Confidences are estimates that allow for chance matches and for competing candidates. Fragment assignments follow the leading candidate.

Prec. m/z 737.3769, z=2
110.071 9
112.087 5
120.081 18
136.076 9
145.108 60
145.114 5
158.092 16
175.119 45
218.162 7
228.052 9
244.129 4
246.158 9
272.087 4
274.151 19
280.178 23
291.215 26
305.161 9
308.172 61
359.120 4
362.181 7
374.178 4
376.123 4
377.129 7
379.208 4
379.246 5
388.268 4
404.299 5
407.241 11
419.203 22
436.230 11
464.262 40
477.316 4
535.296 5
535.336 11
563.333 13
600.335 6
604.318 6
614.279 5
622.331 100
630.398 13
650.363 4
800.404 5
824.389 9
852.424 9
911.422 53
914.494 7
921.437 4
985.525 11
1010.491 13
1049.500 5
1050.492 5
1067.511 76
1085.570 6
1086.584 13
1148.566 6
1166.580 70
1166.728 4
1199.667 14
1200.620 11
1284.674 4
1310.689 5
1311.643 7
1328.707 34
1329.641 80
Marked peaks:
112.087,imm. R-NH3
120.081,imm. F
136.076,imm. Y
145.108,intact tag
158.092,y1-NH3
175.119,y1
244.129,int GVS
280.178,a1
305.161,y2-NH3
308.172,b1
362.181,y3-NH3
377.129,int SSDS
379.208,y3
379.246,a2
407.241,b2
419.203,y4-NH3
436.230,y4
464.262,b3
535.296,y5
535.336,a4
563.333,b4
604.318,y6-H2O
622.331,y6
650.363,b5
824.389,y8
852.424,b7
911.422,y9
921.437,b8-H2O
1010.491,y10
1049.500,y11-H2O
1050.492,y11-NH3
1067.511,y11
1148.566,y12-H2O
1166.580,y12
Peptide: (+144.10)-YVGVSSDSVGGFR (0.99)
Molecular formula: C62[13C]3H100N17[15N]O21
Matched intensity: 69%
Source protein: Clathrin interactor 1 (Clint1, Q99KN9)
Location: 167-179
Measured neutral mass: 1472.739 Da
Residues whose order the peaks leave open: S6-D7, G11-F12

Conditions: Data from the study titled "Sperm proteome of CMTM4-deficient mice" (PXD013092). Organism: Mus musculus. Recorded for this sample: material: sperm; itraq mix: Cmtm4 knockout and wild type. Proteolysis: trypsin. Measured on Q Exactive.